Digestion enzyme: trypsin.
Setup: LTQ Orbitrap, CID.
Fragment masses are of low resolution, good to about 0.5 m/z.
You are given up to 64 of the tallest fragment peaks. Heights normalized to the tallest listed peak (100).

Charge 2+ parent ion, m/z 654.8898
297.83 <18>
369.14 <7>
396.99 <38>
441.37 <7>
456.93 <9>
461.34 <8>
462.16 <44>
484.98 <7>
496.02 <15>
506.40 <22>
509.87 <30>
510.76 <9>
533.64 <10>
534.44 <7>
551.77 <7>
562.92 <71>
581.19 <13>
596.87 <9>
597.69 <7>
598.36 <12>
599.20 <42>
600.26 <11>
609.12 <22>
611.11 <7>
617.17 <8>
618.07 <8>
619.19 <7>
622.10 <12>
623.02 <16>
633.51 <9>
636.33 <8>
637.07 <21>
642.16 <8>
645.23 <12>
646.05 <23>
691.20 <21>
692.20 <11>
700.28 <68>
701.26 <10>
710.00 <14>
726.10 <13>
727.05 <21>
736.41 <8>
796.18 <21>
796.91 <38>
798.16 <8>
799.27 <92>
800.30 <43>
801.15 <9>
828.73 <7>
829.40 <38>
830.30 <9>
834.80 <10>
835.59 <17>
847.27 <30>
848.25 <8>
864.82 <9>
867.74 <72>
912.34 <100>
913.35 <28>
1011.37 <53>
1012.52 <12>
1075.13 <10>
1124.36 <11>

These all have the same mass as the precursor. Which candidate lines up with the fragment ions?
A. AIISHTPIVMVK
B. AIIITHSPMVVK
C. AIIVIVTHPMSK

C (AIIVIVTHPMSK). The b and y ion matches total 7 for A, 8 for B and 18 for C.

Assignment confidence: 99%
Peak assignments:
912.34 → y8
799.27 → y7
562.92 → y10²⁺
700.28 → y6
1011.37 → y9
462.16 → y4
800.30 → y7 iso1
599.20 → y5
829.40 → b8-H2O
396.99 → b4
847.27 → b8
913.35 → y8 iso1
506.40 → y9²⁺
609.12 → b6
297.83 → b3
581.19 → y5-H2O or a6
1012.52 → y9 iso1
1124.36 → y10
600.26 → y5 iso1
701.26 → y6 iso1
830.30 → b8-H2O iso1
848.25 → b8 iso1
369.14 → a4